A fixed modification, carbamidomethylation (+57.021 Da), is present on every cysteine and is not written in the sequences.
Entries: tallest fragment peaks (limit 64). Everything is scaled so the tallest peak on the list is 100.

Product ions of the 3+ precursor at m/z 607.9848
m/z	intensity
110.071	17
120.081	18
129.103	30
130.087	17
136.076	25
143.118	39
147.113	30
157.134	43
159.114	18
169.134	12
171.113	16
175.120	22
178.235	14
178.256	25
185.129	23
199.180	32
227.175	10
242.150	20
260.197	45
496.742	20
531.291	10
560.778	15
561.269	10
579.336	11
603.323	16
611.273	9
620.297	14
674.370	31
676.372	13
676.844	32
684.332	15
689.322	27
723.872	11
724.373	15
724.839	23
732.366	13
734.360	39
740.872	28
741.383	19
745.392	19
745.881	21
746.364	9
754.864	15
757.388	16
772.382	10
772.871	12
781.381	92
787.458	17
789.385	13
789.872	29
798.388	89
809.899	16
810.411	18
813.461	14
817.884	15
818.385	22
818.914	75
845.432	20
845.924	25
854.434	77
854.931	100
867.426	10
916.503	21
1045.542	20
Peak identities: 175.120: y1+ +R, 531.291: y4+ +VQE, 757.388: y6+ +PE, 620.297: y10++, 676.844: y11++ +L, 734.360: y12++ +D, 798.388: y13++ +Q, 854.931: y14++ +L, 227.175: b2+ +IL, 810.411: y7-H2O+, 789.385: y13-H2O++, 789.872: y13-NH3++, 845.924: y14-H2O++, 199.180: a2+, 120.081: immonium F
Best hit: ILQDLLFEAPEVQER with a sodium ion in place of a proton (+21.982 Da) (unlocalised) [0.80]; something else [0.20]
Measured neutral mass: 1820.933 Da

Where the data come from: The material is from Moorella thermoacetica ATCC 39073. Recorded for this sample: strain: ATCC 39073. Digestion: trypsin. Fragmentation: HCD; instrument: Orbitrap Fusion Lumos.